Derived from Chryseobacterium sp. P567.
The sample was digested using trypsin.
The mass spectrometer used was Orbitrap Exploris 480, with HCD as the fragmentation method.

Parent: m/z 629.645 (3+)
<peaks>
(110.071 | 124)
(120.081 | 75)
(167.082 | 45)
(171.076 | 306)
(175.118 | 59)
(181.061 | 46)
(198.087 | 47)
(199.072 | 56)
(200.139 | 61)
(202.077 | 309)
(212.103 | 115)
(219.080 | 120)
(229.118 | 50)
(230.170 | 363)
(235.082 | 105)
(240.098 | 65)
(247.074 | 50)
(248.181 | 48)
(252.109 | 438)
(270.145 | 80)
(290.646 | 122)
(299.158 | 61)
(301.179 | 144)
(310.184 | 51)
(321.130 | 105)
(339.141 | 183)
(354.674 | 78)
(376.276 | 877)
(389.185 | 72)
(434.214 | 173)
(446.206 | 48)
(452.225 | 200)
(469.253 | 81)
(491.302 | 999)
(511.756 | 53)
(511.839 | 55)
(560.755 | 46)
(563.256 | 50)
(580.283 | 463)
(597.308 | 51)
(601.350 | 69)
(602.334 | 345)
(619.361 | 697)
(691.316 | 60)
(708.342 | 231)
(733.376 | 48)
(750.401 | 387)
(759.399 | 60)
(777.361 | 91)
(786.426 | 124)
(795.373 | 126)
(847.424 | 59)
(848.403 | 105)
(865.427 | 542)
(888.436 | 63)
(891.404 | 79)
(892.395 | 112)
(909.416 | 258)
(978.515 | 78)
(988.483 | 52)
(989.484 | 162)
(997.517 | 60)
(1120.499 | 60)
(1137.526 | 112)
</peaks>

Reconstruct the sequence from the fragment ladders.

The precursor ion (m/z 629.645, charge 3+) has a neutral mass of 1885.913 Da.

In the y series, reading runs from the C-terminus and begins at water plus a proton (19.018):
y1 376.276: +357.258 = K(+229.16)
y2 491.302: +115.026 = D
y3 619.361: +128.059 = Q
y4 750.401: +131.040 = M
y5 865.427: +115.026 = D
y6 978.515: +113.088 = L/I
Subtract the last y ion from the whole peptide (MH+): 908.41 = a stretch that the mass alone does not identify

b-ion ladder, read starting at the N-terminus, from a single proton (1.007):
b2 252.109: +251.102 = maybe H + N; order not shown
b3 339.141: +87.032 = S
b4 452.225: +113.084 = L/I
b5 580.283: +128.058 = Q
b6 708.342: +128.059 = Q
b7 795.373: +87.031 = S
b8 909.416: +114.043 = N
b10 1137.526: +228.110 = maybe D + L/I, or E + V, or M + P; order not shown

Reading, N- to C-terminus: <251.102>SLQQSNLDMQDK(tmt) (unresolved stretches are given as masses). Any L could be I.

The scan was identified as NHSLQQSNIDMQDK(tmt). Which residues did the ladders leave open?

- NH: calculated 251.102, observed 251.102
The peptide's calculated mass is 1885.916 Da.

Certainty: confident, 99%
Assignments: {"491.302": "y2", "376.276": "y1", "619.361": "y3", "865.427": "y5", "580.283": "b5", "252.109": "b2", "750.401": "y4", "230.170": "intact tag", "602.334": "y3-NH3", "909.416": "b8", "708.342": "b6", "452.225": "b4", "339.141": "b3", "434.214": "b4-H2O", "301.179": "y3-H2O^2", "795.373": "b7", "110.071": "Imm-H", "290.646": "b5^2", "219.080": "internal DM-CO", "892.395": "b8-NH3", "1137.526": "b10", "235.082": "b2-NH3", "321.130": "b3-H2O", "848.403": "y5-NH3", "777.361": "b7-H2O", "891.404": "b8-H2O", "354.674": "b6^2", "978.515": "y6", "389.185": "b7-H2O^2", "601.350": "y3-H2O", "691.316": "b6-NH3", "1120.499": "b10-NH3", "847.424": "y5-H2O", "511.756": "b9^2", "310.184": "y3^2", "229.118": "internal ID", "247.074": "internal DM", "563.256": "b5-NH3", "446.206": "b8-H2O^2", "733.376": "y4-NH3", "560.755": "b10-NH3^2"}